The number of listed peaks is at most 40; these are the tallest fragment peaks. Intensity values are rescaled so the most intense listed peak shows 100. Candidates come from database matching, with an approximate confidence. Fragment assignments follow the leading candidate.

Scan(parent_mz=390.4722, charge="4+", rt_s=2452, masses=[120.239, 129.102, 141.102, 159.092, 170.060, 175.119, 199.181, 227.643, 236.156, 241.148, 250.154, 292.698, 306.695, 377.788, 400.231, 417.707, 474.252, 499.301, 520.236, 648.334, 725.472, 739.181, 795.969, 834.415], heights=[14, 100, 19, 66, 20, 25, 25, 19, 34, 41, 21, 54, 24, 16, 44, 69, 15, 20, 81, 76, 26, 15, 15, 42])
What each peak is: 175.119 -> y1 +R, 520.236 -> y4 +ESE, 648.334 -> y5 +K, 834.415 -> y6 +W, 417.707 -> y6^2, 474.252 -> y7^2 +I, 400.231 -> b3 +DRK, 499.301 -> b4 +V, 250.154 -> b4^2, 306.695 -> b5^2 +I, 725.472 -> b6 +I, 241.148 -> b4-18^2, 159.092 -> imm W
Matches:
1. DRKVIIWKESER - very high, 99%
Precursor mass error: -1.9 ppm; Share of listed intensity explained: 62%; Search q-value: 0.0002; Source protein: Protein SEC13 homolog (LOC113505023, A0A7E5WRE9); Neutral mass: 1557.860 Da

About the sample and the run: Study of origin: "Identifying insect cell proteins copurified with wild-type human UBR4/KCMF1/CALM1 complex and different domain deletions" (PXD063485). Taxonomy: Trichoplusia ni. Conditions of this sample: strain: High Five cells; material: purified recombinant human UBR4/KCMF1/CALM1 complex with copurified insect proteins; extract: HisTrap affinity and size-exclusion purification. Proteins were subjected to digestion with Asp-N. Acquisition: HCD on Orbitrap Exploris 480.